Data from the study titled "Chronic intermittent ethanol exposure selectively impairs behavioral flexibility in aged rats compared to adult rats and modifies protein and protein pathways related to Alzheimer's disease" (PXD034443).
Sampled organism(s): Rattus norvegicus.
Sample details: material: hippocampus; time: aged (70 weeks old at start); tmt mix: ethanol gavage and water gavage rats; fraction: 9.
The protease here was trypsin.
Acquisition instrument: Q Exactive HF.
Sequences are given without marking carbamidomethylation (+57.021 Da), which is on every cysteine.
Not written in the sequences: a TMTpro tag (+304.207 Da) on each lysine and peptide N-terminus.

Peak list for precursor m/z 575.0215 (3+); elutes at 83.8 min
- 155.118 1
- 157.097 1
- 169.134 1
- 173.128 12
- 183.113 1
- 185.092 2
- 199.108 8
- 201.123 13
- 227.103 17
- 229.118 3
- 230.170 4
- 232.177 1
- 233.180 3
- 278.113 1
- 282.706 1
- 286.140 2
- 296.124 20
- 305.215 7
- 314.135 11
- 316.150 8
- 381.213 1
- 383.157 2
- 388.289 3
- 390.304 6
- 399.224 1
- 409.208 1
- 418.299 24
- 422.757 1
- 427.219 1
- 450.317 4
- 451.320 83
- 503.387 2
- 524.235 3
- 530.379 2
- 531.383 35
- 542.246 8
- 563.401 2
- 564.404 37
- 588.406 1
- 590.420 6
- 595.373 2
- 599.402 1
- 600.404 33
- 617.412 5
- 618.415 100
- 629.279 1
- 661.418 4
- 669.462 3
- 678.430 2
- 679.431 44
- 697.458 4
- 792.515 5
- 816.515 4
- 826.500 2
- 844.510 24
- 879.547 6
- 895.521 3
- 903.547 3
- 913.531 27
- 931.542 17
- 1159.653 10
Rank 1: LLSPESLDIK, near certain
Modifications: only the fixed ones; Protein match: Atlastin-1 (Atl1, Q6PST4); Protein positions: 304-313; Protein's organism: Rattus norvegicus; Neutral mass: 1722.043 Da; Peptide ends: one end was not made by the enzyme; Order not fixed by the main ion series: P4-E5
Ion assignments:
157.097  internal SP-28
173.128  internal LS-28
183.113  internal LS-18
185.092  internal SP
199.108  internal PE-28
201.123  internal LS
227.103  internal PE
229.118  internal LD
282.706  y2^2
296.124  internal SPE-18
305.215  whole tag
314.135  internal SPE
316.150  internal SLD
390.304  a1
418.299  b1
427.219  internal LSPE
451.320  y1
503.387  a2
531.383  b2
542.246  internal PESLD
564.404  y2
590.420  a3
600.404  b3-18
618.415  b3
661.418  y3-18
679.431  y3
697.458  b4-18
792.515  y4
816.515  a5
826.500  b5-18
844.510  b5
879.547  y5
903.547  a6
913.531  b6-18
931.542  b6
1159.653  b8